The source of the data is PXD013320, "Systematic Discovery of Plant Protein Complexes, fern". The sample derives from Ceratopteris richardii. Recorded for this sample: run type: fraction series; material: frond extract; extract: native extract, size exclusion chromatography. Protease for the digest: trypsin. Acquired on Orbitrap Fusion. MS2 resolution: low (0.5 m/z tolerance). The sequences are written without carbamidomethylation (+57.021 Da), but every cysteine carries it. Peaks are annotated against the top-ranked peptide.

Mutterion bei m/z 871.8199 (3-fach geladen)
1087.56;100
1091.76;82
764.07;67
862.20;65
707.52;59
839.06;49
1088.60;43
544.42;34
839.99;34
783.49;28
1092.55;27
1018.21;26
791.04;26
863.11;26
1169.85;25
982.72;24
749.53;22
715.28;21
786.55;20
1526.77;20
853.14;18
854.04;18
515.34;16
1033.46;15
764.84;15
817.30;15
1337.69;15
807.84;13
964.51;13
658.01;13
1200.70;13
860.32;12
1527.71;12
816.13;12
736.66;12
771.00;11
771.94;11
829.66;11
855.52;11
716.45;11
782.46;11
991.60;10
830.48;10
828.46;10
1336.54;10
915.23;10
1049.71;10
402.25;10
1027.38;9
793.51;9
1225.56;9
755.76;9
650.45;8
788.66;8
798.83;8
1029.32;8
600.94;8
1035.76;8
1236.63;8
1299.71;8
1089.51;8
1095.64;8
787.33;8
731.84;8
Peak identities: y7 at 749.53, y8 at 862.20, y10 at 1087.56, y10^2 at 544.42, y11 at 1200.70, y11^2 at 600.94, y12 at 1299.71, y15^2 at 791.04, y19^2 at 1018.21, y20^2 at 1091.76, y22^2 at 1169.85, b10 at 1033.46, b13^2 at 658.01, b14^2 at 707.52, b15 at 1526.77, b15^2 at 764.07, y12^2 or y6 at 650.45, y18^2 or b19^2 at 982.72, y8+i at 863.11, y10+i at 1088.60, b15+i at 1527.71
Plausible peptides:
1) AGM[+15.9949]GVFANLRPAIVLPQLVDSSTLK	near certain, 99%
PTMs: oxidation on M3; Formula: C117H197N31O34S; Monoisotopic mass: 2612.4360 Da; Mass error: +0.7 ppm; Share of listed intensity explained: 55%; Cleavages seen: 9 of 24; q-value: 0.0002; Protein: 3-isopropylmalate dehydrogenase (KP509_37G068000, A0A8T2Q8P5); Protein's organism: Ceratopteris richardii; Precursor neutral mass: 2612.438 Da